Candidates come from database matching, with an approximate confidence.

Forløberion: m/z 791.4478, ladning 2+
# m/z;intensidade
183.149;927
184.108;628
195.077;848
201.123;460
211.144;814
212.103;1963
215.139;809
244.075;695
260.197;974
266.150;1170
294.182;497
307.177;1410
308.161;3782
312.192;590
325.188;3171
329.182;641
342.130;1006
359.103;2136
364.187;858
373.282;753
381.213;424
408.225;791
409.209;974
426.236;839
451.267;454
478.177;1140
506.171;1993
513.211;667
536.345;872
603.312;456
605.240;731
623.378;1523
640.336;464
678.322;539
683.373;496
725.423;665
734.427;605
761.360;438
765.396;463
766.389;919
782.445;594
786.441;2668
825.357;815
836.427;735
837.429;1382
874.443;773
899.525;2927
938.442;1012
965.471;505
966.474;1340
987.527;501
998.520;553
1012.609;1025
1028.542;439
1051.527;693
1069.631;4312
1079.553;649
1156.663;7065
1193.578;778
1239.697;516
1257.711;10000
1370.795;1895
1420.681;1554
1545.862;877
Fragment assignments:
183.149 int PL-28
184.108 a2
195.077 b2-17
211.144 int PL
212.103 b2
215.139 int LT
260.197 y2
294.182 int PLT-18
307.177 b3-18
308.161 b3-17
312.192 int PLT
325.188 b3
364.187 int LYS
373.282 y3
408.225 b4-18
409.209 b4-17
426.236 b4
536.345 y4
623.378 y5
683.373 b7
725.423 y13-18^2+
734.427 y13^2+
782.445 precursor-18^2+
786.441 y6
899.525 y7
1012.609 y8
1028.542 b10-18
1069.631 y9
1156.663 y10
1239.697 y11-18
1257.711 y11
1370.795 y12
What it could be: {"NPLTSGLLYSYLIK": "secure"}
Modifications: none | Precursor error: -0.2 ppm | Intensity explained: 68% | Measured neutral mass: 1580.881 Da

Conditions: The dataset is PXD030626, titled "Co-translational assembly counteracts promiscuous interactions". The origin of the sample is Saccharomyces cerevisiae. Recorded for this sample: material: affinity pull-down eluate. The digesting enzyme was trypsin. MS instrument: Orbitrap Fusion Lumos. Fragment m/z values are singly charged equivalents where a charge could be assigned, and as recorded otherwise.